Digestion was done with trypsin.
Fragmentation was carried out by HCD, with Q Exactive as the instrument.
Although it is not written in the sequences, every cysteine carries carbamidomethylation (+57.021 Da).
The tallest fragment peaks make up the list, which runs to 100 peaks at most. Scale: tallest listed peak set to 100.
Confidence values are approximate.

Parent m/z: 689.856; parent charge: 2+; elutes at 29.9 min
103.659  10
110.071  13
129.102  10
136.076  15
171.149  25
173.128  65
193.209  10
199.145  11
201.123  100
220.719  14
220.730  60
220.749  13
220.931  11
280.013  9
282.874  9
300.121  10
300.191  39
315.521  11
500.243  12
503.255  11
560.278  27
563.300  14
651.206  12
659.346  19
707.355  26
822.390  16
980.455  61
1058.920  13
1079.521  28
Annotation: [(563.300, "y5"), (707.355, "y7"), (822.390, "y8"), (980.455, "y10"), (1079.521, "y11"), (201.123, "b2"), (300.191, "b3"), (129.102, "y1-H2O"), (173.128, "a2"), (171.149, "VV-CO internal"), (199.145, "VV internal")]
Peptide: TVVVGTDGSESSLK
Certainty: strong, 90%
Elemental formula: C57H99N15O24 | Calculated monoisotopic mass: 1377.6987 Da | Explained intensity: 58% | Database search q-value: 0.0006 | Residues the ladder does not order: T1-V2, G5-T6, G8-S9, E10-K14